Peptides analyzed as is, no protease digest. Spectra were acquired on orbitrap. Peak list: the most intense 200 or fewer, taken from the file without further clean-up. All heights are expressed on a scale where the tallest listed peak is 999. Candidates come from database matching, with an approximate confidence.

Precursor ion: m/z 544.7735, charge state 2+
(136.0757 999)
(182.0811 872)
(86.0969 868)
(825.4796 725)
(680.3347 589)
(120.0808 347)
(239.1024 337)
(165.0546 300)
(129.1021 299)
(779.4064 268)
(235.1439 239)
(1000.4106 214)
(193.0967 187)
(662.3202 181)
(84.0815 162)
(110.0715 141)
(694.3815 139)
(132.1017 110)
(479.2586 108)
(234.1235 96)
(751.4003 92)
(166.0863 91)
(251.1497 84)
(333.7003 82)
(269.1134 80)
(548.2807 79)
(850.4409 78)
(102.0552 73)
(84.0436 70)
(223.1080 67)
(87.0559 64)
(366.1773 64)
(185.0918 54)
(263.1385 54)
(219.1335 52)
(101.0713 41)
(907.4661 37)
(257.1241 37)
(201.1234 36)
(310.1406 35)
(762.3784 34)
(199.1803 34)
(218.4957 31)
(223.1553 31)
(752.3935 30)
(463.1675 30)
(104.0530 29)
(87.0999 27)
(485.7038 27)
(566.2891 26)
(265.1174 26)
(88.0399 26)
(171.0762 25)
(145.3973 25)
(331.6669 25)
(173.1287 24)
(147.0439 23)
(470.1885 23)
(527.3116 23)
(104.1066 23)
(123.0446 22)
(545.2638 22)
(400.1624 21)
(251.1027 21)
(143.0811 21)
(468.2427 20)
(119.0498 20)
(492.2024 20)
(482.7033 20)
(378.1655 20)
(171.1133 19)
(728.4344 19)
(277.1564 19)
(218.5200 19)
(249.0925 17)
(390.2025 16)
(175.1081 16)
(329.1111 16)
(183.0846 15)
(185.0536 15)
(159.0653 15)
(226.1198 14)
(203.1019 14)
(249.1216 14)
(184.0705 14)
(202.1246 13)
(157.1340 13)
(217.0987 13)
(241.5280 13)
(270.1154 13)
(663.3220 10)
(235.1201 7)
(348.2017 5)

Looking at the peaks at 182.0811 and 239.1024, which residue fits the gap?
Here the gap is 57.0213, a match for glycine (G) with its residue mass of 57.0215.

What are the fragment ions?
y1 182.0811
y2 239.1024
y3 310.1406
b2 251.1497
b3 366.1773
b4 479.2586
b5 566.2891
b6 680.3347
b7 779.4064
b7^2+ 390.2025
b8 850.4409
b9 907.4661
b5-H2O 548.2807
b6-H2O 662.3202
b6-H2O^2+ 331.6669
b7-NH3 762.3784
a2 223.1553
VA internal 171.1133
LS-CO internal 173.1287
LS internal 201.1234
imm(L/I) 86.0969
imm(N) 87.0559
imm(D) 88.0399
imm(H) 110.0715
imm(Y) 136.0757
imm(L/I) isotope 87.0999
y1 isotope 183.0846
b6-H2O isotope 663.3220

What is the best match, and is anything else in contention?
HLDLSNVAGY
Confidence: 99%

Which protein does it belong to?
Protein kinase C and casein kinase substrate in neurons protein 2 (PACSIN2, Q9UNF0), residues 254 to 263.

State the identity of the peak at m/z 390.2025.
Ion: b7^2+. m/z: 390.2025. Corresponds to the first 7 residues (HLDLSNV), charge 2+.

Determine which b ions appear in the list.
b2, b3, b4, b5, b6, b7, b8 and b9.